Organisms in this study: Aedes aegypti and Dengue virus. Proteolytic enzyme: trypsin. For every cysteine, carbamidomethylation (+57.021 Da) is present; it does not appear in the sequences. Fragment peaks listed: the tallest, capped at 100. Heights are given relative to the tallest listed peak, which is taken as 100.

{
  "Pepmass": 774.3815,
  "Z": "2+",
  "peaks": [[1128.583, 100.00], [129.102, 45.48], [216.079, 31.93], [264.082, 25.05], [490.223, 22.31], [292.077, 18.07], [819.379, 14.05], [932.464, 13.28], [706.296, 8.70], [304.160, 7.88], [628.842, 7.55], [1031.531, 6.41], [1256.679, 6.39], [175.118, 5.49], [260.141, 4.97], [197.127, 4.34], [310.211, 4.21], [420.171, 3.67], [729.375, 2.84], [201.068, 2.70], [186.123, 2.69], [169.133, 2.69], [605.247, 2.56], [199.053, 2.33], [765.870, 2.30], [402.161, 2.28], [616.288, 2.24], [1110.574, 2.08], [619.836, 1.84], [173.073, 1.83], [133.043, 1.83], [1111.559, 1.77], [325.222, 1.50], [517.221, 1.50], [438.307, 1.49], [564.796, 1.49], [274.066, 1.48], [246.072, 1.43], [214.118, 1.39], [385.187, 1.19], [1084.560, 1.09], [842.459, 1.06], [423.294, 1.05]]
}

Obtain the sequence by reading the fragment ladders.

Charge 2+ and m/z 774.3815 put the neutral mass of the precursor at 1546.748 Da.

y ions, from the C-terminus, starting at water plus a proton (19.018):
y1 175.118: +156.100 = R
y2 304.160: +129.042 = E
y(n) 490.223: +186.063 = a gap (could be W, or A + D, or E + G, in either order)
y(n) 605.247: +115.024 = D
y(n) 706.296: +101.049 = T
y(n) 819.379: +113.083 = L/I
y(n) 932.464: +113.085 = L/I
y(n) 1031.531: +99.067 = V
y(n) 1128.583: +97.052 = P
y(n) 1256.679: +128.096 = K
Gap between the last y ion and the whole peptide (MH+): 291.08 = a gap (could be C(+57.02) + M, in either order)

Series: b; read from: N-terminus; start: a proton (1.007):
b2 292.077: +291.070 = a gap (could be C(+57.02) + M, in either order)
b3 420.171: +128.094 = K
b4 517.221: +97.050 = P
b5 616.288: +99.067 = V
b6 729.375: +113.087 = L/I
b7 842.459: +113.084 = L/I

Together the steps give <gap 291.070>KPVLLTD<gap 186.063>ER, with each open stretch written as its mass. L = Leu or Ile.

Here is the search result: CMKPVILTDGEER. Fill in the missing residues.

C[Carbamidomethyl]M accounts for the 291.070 gap (calc. 291.071).
GE accounts for the 186.063 gap (calc. 186.064).
The peptide's calculated mass is 1546.748 Da.

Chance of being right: 99%
Assigned peaks: 1128.583 [y10], 264.082 [a2], 490.223 [y4], 292.077 [b2], 819.379 [y7], 932.464 [y8], 706.296 [y6], 304.160 [y2], 628.842 [y11++], 1031.531 [y9], 1256.679 [y11], 175.118 [y1], 260.141 [MK internal], 197.127 [PV internal], 310.211 [PVI internal], 420.171 [b3], 729.375 [b6], 169.133 [PV-CO internal], 605.247 [y5], 765.870 [parent-NH3++], 402.161 [b3-H2O], 616.288 [b5], 1110.574 [y10-H2O], 619.836 [y11-H2O++], 133.043 [a1], 1111.559 [y10-NH3], 325.222 [KPV internal], 517.221 [b4], 438.307 [KPVI internal], 564.796 [y10++], 274.066 [b2-H2O], 842.459 [b7], 423.294 [PVIL internal]